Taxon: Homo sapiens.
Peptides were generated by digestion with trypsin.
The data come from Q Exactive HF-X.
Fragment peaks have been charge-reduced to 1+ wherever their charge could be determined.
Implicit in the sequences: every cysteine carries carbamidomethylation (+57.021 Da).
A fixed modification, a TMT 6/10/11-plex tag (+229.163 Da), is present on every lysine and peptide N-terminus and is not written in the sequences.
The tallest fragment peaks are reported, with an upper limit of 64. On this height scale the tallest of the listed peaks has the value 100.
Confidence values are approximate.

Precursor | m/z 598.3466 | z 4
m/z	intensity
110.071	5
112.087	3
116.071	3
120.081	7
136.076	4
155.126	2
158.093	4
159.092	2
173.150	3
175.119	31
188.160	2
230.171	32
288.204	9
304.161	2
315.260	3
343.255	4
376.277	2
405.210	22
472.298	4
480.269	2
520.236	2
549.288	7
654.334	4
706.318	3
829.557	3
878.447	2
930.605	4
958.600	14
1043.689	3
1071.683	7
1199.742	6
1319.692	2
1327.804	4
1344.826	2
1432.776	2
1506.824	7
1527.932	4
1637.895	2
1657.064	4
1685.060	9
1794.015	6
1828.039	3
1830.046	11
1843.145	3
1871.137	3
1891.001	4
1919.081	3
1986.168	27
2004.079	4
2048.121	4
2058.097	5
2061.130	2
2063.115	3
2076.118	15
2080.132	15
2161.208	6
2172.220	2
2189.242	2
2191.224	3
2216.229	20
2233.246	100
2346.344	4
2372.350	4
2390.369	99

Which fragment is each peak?
ion	m/z
y1+	175.119
y2+	304.161
y3+	405.210
y4+	520.236
y5+	706.318
y8+	1319.692
y9+	1432.776
y11+	1919.081
y12+	2048.121
b1+	343.255
b2+	472.298
b3+	829.557
b4+	958.600
b5+	1071.683
b6+	1199.742
b7+	1327.804
b8+	1685.060
b9+	1871.137
b10+	1986.168
y1-NH3+	158.093
a1+	315.260
a4+	930.605
a5+	1043.689
a8+	1657.064
a9+	1843.145
precursor+	2390.369
immonium R-NH3	112.087
immonium W	159.092
whole tag	230.171

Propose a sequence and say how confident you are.
IEKEIQQKWDTER
Est. probability: 0.99

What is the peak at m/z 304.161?
Ion y2+ is the peak at m/z 304.161: the last 2 residues (ER), charge 1+.